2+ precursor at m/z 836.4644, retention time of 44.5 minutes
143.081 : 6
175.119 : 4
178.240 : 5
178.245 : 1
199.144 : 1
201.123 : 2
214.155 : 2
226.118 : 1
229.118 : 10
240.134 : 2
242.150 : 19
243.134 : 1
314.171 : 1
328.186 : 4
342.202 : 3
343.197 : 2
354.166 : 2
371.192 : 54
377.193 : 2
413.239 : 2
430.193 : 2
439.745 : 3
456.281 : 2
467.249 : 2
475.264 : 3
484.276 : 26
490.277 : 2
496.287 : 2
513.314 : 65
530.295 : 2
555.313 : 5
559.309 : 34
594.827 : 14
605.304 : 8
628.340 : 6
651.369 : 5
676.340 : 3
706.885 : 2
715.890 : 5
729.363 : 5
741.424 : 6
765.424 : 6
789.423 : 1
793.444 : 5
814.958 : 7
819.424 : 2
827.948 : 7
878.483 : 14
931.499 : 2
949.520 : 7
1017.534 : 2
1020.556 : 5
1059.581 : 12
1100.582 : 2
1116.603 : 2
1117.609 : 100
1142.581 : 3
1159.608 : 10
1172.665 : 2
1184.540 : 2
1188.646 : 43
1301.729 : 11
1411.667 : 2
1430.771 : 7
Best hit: (carb)-VVEIAPAAHLDPQLR
Assignment confidence: leaning, 80%
Observed mass: 1670.914 Da
Interpreted peaks:
b1 143.081
y1 175.119
int VE-CO 201.123
a2 214.155
int PQ 226.118
int VE 229.118
int APA 240.134
b2 242.150
int EI 243.134
int EIA 314.171
int VEI 342.202
a3 343.197
b3 371.192
int PAAH 377.193
int VEIA 413.239
y7++ 439.745
a4 456.281
y8++ 475.264
b4 484.276
int PAAHL 490.277
y4-NH3 496.287
y4 513.314
b5 555.313
y10++ 559.309
y11++ 594.827
int PAAHLD 605.304
y5 628.340
y12++ 651.369
y13-H2O++ 706.885
y13++ 715.890
y6 741.424
y14++ 765.424
prec-NH3++ 827.948
y7 878.483
b9 931.499
y8 949.520
y9 1020.556
y10-NH3 1100.582
y10 1117.609
b11 1159.608
y11 1188.646
y12 1301.729
y13 1430.771

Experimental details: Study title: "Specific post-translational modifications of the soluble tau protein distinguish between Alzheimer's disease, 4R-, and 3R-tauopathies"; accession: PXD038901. Sample species: Homo sapiens. Sample details: material: post mortem brain cortex. The enzyme used for digestion was trypsin. For these measurements the instrument was Orbitrap Fusion Lumos and fragmentation was done by HCD.